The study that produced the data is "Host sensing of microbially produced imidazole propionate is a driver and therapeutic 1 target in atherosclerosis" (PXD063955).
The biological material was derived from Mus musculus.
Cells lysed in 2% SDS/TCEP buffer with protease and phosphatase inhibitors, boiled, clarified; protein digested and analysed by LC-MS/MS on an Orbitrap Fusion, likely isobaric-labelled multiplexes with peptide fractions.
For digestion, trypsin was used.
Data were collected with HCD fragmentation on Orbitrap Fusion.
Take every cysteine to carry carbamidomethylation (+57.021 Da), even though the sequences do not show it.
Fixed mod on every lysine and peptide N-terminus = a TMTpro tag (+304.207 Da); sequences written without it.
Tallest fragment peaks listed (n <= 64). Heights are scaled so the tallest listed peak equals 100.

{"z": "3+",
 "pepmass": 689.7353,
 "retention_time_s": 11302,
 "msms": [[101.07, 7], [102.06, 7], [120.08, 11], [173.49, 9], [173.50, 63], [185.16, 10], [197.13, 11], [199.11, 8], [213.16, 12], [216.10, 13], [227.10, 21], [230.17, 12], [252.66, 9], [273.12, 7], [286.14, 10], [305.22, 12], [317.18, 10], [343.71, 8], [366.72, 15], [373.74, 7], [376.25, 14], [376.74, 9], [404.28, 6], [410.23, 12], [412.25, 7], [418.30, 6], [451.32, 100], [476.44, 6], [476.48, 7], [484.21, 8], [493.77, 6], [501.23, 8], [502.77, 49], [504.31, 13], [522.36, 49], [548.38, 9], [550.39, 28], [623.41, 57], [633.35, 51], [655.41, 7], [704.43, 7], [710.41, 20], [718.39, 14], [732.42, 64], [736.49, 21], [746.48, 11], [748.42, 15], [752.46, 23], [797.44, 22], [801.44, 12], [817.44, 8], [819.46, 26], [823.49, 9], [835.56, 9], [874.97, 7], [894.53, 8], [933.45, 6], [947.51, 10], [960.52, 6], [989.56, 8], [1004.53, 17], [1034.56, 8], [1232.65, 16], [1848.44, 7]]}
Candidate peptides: {"AQQ[+0.9840]VSQGLDVLTAK": 0.99}
Elemental formula: C78[13C]14H157N19[15N]4O29; Calculated monoisotopic mass: 2066.1869 Da; Bond coverage: 12 of 13; Organism: Mus musculus; Residues the ladder does not order: L8-D9
Identified fragments: 451.32 (y1) | 522.36 (y2) | 623.41 (y3) | 736.49 (y4) | 835.56 (y5) | 376.25 (b1) | 504.31 (b2) | 633.35 (b3) | 732.42 (b4) | 819.46 (b5) | 947.51 (b6) | 1004.53 (b7) | 1232.65 (b9) | 801.44 (b5-H2O) | 704.43 (a4) | 185.16 (internal VL-CO) | 213.16 (internal VL) | 216.10 (internal SQ) | 273.12 (internal SQG) | 286.14 (internal GLD) | 101.07 (Imm-Q) | 305.22 (cleaved tag)